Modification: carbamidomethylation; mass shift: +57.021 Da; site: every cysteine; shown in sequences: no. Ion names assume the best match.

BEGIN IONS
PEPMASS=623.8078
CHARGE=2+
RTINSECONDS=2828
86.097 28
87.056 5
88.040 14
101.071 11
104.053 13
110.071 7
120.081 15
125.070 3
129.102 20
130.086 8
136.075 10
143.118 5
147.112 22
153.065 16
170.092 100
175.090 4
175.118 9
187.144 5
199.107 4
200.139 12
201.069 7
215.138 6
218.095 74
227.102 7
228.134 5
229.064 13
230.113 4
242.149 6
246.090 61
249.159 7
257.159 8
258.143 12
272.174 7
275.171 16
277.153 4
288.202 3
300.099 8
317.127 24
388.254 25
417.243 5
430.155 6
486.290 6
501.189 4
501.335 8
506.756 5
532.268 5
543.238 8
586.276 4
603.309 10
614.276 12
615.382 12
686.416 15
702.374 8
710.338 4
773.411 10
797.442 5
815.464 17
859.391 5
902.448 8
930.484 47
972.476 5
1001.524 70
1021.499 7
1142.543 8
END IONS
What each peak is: 147.112 y1 +K | 275.171 y2 +Q | 388.254 y3 +L | 501.335 y4 +I | 615.382 y5 +N | 686.416 y6 +A | 815.464 y7 +E | 930.484 y8 +D | 1001.524 y9 +A | 246.090 b2 +NM | 317.127 b3 +A | 129.102 y1-H2O | 130.086 y1-NH3 | 257.159 y2-H2O | 258.143 y2-NH3 | 797.442 y7-H2O | 229.064 b2-NH3 | 300.099 b3-NH3 | 87.056 a1 | 218.095 a2 | 200.139 int NI-CO | 228.134 int NI | 242.149 int LQ | 430.155 int DEAN | 86.097 imm L/I | 88.040 imm D | 101.071 imm Q | 104.053 imm M
Potential peptides:
* NMADEANILQK | secure
Modifications: none
Elemental formula: C51H87N15O19S
Error: -1.0 ppm
Cleavages seen: 9 of 10
Measured neutral mass: 1245.601 Da
Order not shown by the fragments: N1-M2
Probably mixed in: LTQEAVADLER, charge 2, m/z 622.83; its peaks: 175.118 y1 | 215.138 b2 | 417.243 y3 | 532.268 y4 | 603.309 y5 | 702.374 y6 | 773.411 y7 | 902.448 y8

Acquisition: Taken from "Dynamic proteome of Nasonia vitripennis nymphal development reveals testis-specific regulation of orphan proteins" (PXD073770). Source organism: Nasonia vitripennis. The digestion used trypsin. The instrument used was Q Exactive HF.